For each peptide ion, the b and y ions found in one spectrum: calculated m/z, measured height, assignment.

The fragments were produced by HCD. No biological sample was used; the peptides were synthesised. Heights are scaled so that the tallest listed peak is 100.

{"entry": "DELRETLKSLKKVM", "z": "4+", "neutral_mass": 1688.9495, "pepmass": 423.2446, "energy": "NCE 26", "moz": [150.058, 245.077, 257.635, 349.891, 353.220, 377.222, 417.267, 444.939, 473.810, 481.284, 482.634, 505.317, 514.307, 524.333, 525.648, 588.855, 705.433], "ab": [3, 11, 2, 2, 2, 1, 3, 9, 3, 2, 100, 1, 5, 3, 13, 2, 2], "label": ["y(1)", "b(2)", "b(4)++", "y(9)+++", "y(6)++", "y(3)", "y(7)++", "y(11)+++", "y(8)++", "b(12)+++", "y(12)+++", "y(4)", "b(13)+++", "y(9)++", "y(13)+++", "y(10)++", "y(6)"]}

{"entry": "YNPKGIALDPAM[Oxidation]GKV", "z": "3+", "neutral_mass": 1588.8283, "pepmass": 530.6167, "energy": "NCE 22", "moz": [118.086, 278.114, 303.203, 309.668, 367.181, 372.706, 423.723, 429.248, 450.238, 459.242, 486.761, 521.275, 535.287, 570.806, 618.328, 644.324, 656.868, 673.367, 713.890, 733.355, 736.882, 744.404, 846.439, 857.488, 972.515], "ab": [2, 55, 3, 100, 26, 6, 7, 11, 5, 2, 37, 7, 2, 2, 79, 1, 68, 4, 5, 22, 2, 18, 3, 5, 18], "label": ["y(1)", "b(2)", "y(3)", "y(6)++", "y(7)++", "b(7)++", "y(8)++", "b(8)++", "y(4)", "y(9)++", "b(9)++", "y(5)", "b(10)++", "b(11)++", "y(6)", "b(12)++", "y(13)++", "b(6)", "y(14)++", "y(7)", "b(14)++", "b(7)", "y(8)", "b(8)", "b(9)"]}

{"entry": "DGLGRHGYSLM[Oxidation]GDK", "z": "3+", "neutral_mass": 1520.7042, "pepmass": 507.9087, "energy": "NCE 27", "moz": [147.113, 173.056, 262.140, 286.140, 318.664, 319.161, 347.175, 428.707, 443.702, 466.197, 472.223, 499.262, 512.232, 528.765, 579.281, 590.282, 618.793, 630.793, 636.321, 666.313, 675.335, 688.307, 693.343, 703.846, 829.376, 856.406, 886.398], "ab": [19, 9, 3, 5, 14, 9, 19, 14, 2, 6, 12, 9, 6, 7, 7, 5, 100, 8, 9, 27, 28, 20, 6, 9, 5, 2, 10], "label": ["y(1)", "b(2)", "y(2)", "b(3)", "b(6)++", "y(3)", "b(7)++", "b(8)++", "y(8)++", "y(4)", "b(9)++", "b(5)", "y(9)++", "b(10)++", "y(5)", "y(10)++", "y(11)++", "b(12)++", "b(6)", "y(6)", "y(12)++", "b(13)++", "b(7)", "y(13)++", "y(7)", "b(8)", "y(8)"]}

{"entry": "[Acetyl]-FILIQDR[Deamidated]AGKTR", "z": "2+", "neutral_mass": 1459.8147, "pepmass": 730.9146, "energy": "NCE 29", "moz": [276.167, 303.170, 416.254, 461.283, 523.291, 579.833, 636.375, 804.432, 932.491, 1045.575, 1158.659], "ab": [11, 100, 72, 9, 12, 27, 13, 11, 72, 28, 16], "label": ["y(2)", "b(2)", "b(3)", "y(4)", "y(9)++", "y(10)++", "y(11)++", "y(7)", "y(8)", "y(9)", "y(10)"]}